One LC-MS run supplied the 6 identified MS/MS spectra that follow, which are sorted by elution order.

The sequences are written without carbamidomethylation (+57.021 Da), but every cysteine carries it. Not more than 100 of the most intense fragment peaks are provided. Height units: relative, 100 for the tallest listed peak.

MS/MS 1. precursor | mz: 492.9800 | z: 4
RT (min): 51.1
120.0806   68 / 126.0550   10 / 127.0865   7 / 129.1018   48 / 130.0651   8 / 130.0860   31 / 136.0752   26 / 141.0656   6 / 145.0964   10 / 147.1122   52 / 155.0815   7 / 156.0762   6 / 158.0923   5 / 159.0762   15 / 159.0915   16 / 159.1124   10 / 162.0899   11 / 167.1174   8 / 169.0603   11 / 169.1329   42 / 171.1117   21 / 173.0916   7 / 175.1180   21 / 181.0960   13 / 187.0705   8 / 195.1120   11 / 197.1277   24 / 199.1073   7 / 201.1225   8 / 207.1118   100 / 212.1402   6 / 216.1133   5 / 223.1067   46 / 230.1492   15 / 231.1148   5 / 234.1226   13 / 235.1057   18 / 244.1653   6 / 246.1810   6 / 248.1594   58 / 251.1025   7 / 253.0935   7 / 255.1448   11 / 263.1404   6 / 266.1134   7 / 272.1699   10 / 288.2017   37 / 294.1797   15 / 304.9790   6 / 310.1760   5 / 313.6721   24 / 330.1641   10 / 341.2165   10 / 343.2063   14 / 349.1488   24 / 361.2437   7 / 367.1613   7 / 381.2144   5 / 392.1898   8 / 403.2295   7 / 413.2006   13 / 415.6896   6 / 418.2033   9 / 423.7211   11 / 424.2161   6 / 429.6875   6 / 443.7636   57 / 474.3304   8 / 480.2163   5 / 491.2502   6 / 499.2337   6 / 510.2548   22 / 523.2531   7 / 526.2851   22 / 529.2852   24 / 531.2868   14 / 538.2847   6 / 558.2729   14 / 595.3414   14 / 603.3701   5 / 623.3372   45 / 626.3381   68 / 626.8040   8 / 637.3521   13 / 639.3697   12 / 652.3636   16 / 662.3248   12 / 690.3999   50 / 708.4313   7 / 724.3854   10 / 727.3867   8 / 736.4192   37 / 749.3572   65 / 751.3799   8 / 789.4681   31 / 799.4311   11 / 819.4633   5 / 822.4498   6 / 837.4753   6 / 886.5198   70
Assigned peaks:
| m/z | ion |
|---|---|
| 175.1180 | y1 +R |
| 272.1699 | y2 +P |
| 343.2063 | y3 +A |
| 529.2852 | y4 +W |
| 626.3381 | y5 +P |
| 313.6721 | y5^2 |
| 727.3867 | y6 +T |
| 187.0705 | b2 +EG |
| 158.0923 | y1-17 |
| 255.1448 | y2-17 |
| 423.7211 | y7-18^2 |
| 424.2161 | y7-17^2 |
| 558.2729 | y10-18^2 |
| 626.8040 | y11-18^2 |
| 169.0603 | b2-18 |
| 266.1134 | b3-18 |
| 367.1613 | b4-18 |
| 159.0762 | a2 |
| 159.0915 | immonium W |
Likeliest peptide: EGPTAGWHN[+0.9840]GPHTPWAPR (confidence 90%)
Calculated mass: 1967.9027 Da
Precursor error: -6.0 ppm
Precursor neutral mass: 1967.891 Da

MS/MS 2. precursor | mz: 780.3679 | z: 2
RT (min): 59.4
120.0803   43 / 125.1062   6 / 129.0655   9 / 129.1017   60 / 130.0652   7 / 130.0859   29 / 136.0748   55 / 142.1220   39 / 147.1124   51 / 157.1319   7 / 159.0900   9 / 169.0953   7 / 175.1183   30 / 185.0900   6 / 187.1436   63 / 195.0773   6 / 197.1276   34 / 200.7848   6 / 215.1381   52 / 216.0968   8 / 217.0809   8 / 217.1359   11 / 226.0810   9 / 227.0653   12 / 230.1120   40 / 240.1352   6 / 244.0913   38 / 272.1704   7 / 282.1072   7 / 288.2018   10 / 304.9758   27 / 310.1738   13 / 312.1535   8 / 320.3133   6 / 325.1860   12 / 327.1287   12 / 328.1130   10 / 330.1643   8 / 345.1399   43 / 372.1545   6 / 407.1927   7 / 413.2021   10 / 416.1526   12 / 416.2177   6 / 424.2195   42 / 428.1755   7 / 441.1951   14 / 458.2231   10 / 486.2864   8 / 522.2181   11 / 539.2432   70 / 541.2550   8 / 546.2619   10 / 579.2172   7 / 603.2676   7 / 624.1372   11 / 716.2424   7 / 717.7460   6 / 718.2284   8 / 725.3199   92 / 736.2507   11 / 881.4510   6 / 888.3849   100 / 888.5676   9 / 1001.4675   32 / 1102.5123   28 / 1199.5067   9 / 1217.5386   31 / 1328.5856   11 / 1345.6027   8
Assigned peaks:
| m/z | ion |
|---|---|
| 147.1124 | y1 +K |
| 310.1738 | y2 +Y |
| 424.2195 | y3 +N |
| 539.2432 | y4 +N[+0.9840] |
| 725.3199 | y5 +W |
| 888.3849 | y6 +Y |
| 1001.4675 | y7 +L |
| 1102.5123 | y8 +T |
| 1217.5386 | y9 +D |
| 1345.6027 | y10 +Q |
| 215.1381 | b2 +IT |
| 458.2231 | b4 +QD |
| 129.1017 | y1-18 |
| 130.0859 | y1-17 |
| 407.1927 | y3-17 |
| 522.2181 | y4-17 |
| 1328.5856 | y10-17 |
| 197.1276 | b2-18 |
| 325.1860 | b3-18 |
| 441.1951 | b4-17 |
| 541.2550 | b5-18 |
| 187.1436 | a2 |
| 216.0968 | int QD-28 |
| 217.0809 | int DT |
| 230.1120 | int TQ |
| 244.0913 | int QD |
| 312.1535 | int DTL-18 |
| 327.1287 | int TQD-18 |
| 330.1643 | int DTL |
| 345.1399 | int TQD |
| 416.1526 | int WN[+0.9840]N |
| 579.2172 | int YWN[+0.9840]N |
| 136.0748 | immonium Y |
| 159.0900 | immonium W |
Likeliest peptide: ITQDTLYWN[+0.9840]NYK (confidence 98%)
Calculated mass: 1558.7304 Da
Precursor error: -5.8 ppm
Precursor neutral mass: 1558.721 Da

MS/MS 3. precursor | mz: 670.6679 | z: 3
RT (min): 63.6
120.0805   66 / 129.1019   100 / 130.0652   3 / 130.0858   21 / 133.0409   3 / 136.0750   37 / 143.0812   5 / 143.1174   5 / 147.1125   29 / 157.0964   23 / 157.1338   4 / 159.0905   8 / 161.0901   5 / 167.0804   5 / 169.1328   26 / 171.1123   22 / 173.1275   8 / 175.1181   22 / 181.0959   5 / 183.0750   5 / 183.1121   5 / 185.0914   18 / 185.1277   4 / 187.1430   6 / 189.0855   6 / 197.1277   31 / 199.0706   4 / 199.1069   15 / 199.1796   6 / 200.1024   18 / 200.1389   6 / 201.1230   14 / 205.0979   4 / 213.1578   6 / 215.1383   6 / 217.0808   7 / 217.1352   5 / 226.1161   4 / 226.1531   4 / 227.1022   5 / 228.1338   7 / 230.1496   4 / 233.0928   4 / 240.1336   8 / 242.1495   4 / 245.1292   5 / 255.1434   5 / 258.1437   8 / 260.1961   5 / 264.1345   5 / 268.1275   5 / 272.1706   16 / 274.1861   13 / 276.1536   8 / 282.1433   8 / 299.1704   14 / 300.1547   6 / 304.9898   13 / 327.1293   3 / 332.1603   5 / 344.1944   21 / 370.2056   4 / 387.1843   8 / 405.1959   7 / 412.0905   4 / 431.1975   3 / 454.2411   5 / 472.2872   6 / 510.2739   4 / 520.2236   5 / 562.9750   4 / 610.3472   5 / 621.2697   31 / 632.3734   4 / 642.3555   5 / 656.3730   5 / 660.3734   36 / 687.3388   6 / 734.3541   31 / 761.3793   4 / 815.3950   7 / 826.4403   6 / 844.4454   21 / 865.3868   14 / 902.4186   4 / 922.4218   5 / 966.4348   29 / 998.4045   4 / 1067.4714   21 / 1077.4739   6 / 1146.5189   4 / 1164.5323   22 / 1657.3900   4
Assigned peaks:
| m/z | ion |
|---|---|
| 147.1125 | y1 +K |
| 276.1536 | y2 +E |
| 405.1959 | y3 +E |
| 520.2236 | y4 +D |
| 621.2697 | y5 +T |
| 734.3541 | y6 +L |
| 865.3868 | y7 +M |
| 966.4348 | y8 +T |
| 1067.4714 | y9 +T |
| 1164.5323 | y10 +P |
| 189.0855 | b2 +ST |
| 159.0905 | b3^2 +K |
| 660.3734 | b6 +PVF |
| 844.4454 | b8 +PS |
| 129.1019 | y1-18 |
| 130.0858 | y1-17 |
| 258.1437 | y2-18 |
| 130.0652 | y2-17^2 |
| 387.1843 | y3-18 |
| 1146.5189 | y10-18 |
| 299.1704 | b3-18 |
| 300.1547 | b3-17 |
| 199.1069 | b4-17^2 |
| 642.3555 | b6-18 |
| 370.2056 | b7-18^2 |
| 826.4403 | b8-18 |
| 922.4218 | b17-18^2 |
| 161.0901 | a2 |
| 632.3734 | a6 |
| 264.1345 | int PSP-18 |
| 282.1433 | int PSP |
| 332.1603 | int FPS |
| 344.1944 | int PVF |
| 472.2872 | int KPVF |
| 120.0805 | immonium F |
Likeliest peptide: STKPVFPSPTTMLTDEEK via the M+2 peak (confidence 99%)
Calculated mass: 2006.9871 Da
Precursor neutral mass: 2008.982 Da (M+2 peak)

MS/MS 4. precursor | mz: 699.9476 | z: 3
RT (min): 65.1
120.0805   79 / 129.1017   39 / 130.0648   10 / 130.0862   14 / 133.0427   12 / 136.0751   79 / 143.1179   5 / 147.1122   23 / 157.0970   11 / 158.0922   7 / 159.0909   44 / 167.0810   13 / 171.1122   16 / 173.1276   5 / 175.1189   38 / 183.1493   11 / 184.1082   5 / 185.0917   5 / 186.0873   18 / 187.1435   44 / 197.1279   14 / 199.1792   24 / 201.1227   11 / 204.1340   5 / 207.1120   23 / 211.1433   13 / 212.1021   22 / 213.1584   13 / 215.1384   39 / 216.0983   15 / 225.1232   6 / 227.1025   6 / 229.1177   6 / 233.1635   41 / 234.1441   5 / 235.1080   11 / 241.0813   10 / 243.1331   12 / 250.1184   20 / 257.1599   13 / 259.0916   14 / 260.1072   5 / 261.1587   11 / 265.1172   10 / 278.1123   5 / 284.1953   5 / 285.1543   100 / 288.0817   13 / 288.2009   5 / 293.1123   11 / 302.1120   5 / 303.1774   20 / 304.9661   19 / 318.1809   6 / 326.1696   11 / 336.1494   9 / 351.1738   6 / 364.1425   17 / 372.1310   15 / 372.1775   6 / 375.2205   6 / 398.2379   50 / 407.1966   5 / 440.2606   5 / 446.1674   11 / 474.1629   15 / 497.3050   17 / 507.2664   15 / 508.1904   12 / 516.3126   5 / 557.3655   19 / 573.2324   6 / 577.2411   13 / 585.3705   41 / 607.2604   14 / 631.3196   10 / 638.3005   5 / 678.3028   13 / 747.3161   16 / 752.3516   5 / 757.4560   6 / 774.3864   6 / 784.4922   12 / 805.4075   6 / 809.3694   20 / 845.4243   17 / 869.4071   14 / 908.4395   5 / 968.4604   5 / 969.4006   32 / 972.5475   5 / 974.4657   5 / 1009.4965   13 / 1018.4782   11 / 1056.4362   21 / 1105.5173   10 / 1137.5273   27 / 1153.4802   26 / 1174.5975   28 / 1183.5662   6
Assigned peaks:
| m/z | ion |
|---|---|
| 175.1189 | y1 +R |
| 507.2664 | y4 +NFA |
| 638.3005 | y5 +M |
| 752.3516 | y6 +N |
| 809.3694 | y7 +G |
| 969.4006 | y8 +C |
| 1056.4362 | y9 +S |
| 1153.4802 | y10 +P |
| 577.2411 | y10^2 |
| 288.0817 | b3 +N[+0.9840]GD |
| 474.1629 | b4 +W |
| 573.2324 | b5 +V |
| 158.0922 | y1-17 |
| 446.1674 | a4 |
| 372.1310 | int CPN |
| 120.0805 | immonium F |
| 133.0427 | immonium C(cam) |
| 159.0909 | immonium W |
Likeliest peptide: N[+0.9840]GDWVCPNPSCGNMNFAR via the M+1 peak (confidence 90%)
Calculated mass: 2095.8299 Da
Precursor neutral mass: 2096.821 Da (M+1 peak)

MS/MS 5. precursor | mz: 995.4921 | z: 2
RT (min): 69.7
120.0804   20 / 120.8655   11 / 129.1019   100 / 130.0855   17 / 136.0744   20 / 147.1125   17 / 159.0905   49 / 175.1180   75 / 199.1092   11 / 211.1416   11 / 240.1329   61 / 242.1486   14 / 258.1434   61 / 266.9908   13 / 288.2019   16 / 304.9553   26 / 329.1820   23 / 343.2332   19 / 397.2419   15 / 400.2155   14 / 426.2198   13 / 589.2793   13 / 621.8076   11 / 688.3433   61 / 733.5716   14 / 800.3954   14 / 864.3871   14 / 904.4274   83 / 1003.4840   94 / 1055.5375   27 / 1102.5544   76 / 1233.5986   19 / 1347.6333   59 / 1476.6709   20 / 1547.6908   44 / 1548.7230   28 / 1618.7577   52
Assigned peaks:
| m/z | ion |
|---|---|
| 175.1180 | y1 +R |
| 426.2198 | y3 +NH |
| 589.2793 | y4 +Y |
| 688.3433 | y5 +V |
| 904.4274 | y7 +TD |
| 1003.4840 | y8 +V |
| 1102.5544 | y9 +V |
| 1233.5986 | y10 +M |
| 1347.6333 | y11 +N |
| 1476.6709 | y12 +E |
| 1547.6908 | y13 +A |
| 1618.7577 | y14 +A |
| 258.1434 | b3 +LSG |
| 240.1329 | b3-18 |
| 242.1486 | int GIA |
| 329.1820 | int SGIA |
| 136.0744 | immonium Y |
Likeliest peptide: LSGIAAENMVVTDVYNHR via the M+1 peak (confidence 99%)
Calculated mass: 1987.9786 Da
Precursor neutral mass: 1988.970 Da (M+1 peak)

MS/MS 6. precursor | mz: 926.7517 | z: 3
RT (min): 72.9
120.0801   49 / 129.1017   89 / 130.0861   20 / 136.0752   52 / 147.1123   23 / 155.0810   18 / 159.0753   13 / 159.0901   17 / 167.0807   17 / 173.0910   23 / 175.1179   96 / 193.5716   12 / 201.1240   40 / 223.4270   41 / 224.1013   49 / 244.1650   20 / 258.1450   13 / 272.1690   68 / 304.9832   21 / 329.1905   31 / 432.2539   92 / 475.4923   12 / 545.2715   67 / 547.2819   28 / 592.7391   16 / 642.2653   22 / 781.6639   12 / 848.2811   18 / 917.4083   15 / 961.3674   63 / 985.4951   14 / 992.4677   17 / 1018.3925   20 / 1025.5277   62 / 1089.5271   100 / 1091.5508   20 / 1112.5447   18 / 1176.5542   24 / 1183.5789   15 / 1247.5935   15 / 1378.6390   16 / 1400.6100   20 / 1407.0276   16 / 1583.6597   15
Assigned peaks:
| m/z | ion |
|---|---|
| 175.1179 | y1 +R |
| 432.2539 | y4 +GLS |
| 547.2819 | y5 +N[+0.9840] |
| 992.4677 | y9 |
| 1089.5271 | y10 +P |
| 545.2715 | y10^2 |
| 1176.5542 | y11 +S |
| 1247.5935 | y12 +A |
| 1378.6390 | y13 +M |
| 848.2811 | b7 |
| 961.3674 | b8 +I |
| 1018.3925 | b9 +G |
| 1400.6100 | b13 |
| 1025.5277 | y10-64 |
| 592.7391 | b11-18^2 |
| 642.2653 | b12-18^2 |
| 155.0810 | int GP |
| 159.0753 | int AS |
| 201.1240 | int LS |
| 258.1450 | int GLS |
| 120.0801 | immonium F |
Likeliest peptide: SMDHFDDIGPSVVMASPGM[+15.9949]IQN[+0.9840]GLSR (confidence 85%) or something else (confidence 15%)
Calculated mass: 2777.2459 Da
Precursor error: -4.5 ppm
Precursor neutral mass: 2777.233 Da

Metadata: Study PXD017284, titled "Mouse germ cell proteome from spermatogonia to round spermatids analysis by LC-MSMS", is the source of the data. The analysed material came from Mus musculus. The sample: material: male germ cells; fraction: fraction 2. Protease used: trypsin. Fragmentation was carried out by HCD, with Q Exactive HF as the instrument.